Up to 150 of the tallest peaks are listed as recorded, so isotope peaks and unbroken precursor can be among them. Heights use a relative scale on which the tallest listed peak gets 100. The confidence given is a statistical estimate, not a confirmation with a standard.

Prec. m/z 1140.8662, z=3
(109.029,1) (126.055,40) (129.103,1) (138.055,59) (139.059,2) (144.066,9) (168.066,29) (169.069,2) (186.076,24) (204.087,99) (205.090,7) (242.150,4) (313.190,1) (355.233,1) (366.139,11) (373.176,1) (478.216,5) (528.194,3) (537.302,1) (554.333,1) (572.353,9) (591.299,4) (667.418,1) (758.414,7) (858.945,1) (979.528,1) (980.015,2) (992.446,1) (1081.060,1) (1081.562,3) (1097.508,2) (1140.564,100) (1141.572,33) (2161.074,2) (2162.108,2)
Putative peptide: LQLQALQQNGSSVLSEDK, glycosylated (about 1461 Da of glycan, composition uncertain), taking the precursor as the M+2 isotope peak - probable, 90%
Observed mass: 3419.577 Da
Assigned peaks: 129.10 -> y1-18, 138.06 -> HexNAc fragment, 139.06 -> HexNAc fragment 13C, 144.07 -> HexNAc fragment, 168.07 -> HexNAc-2H2O, 169.07 -> HexNAc-2H2O 13C, 186.08 -> HexNAc-H2O, 204.09 -> HexNAc, 205.09 -> HexNAc 13C, 242.15 -> b2, 313.19 -> LQA internal, 355.23 -> b3, 366.14 -> HexHexNAc, 373.18 -> y3-18, 478.22 -> y4, 528.19 -> Hex2HexNAc, 537.30 -> b5-17, 554.33 -> b5, 591.30 -> y5, 667.42 -> b6, 858.95 -> y16(2+), 979.53 -> Y0(2+), 1081.06 -> Y1(2+), 1081.56 -> Y1(2+) 13C, 2161.07 -> Y1

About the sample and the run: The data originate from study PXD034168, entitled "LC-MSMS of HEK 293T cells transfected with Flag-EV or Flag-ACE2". The sample comes from Homo sapiens. Sample conditions: strain: HEK293T; material: cell lysate; genotype: Flag-ACE2 overexpression; treatment: bait: Flag-ACE2; extract: anti-FLAG M2 immunoprecipitation, whole gel lane. Enzymatic digestion was performed using trypsin. Spectra from Q Exactive HF, fragmentation method HCD.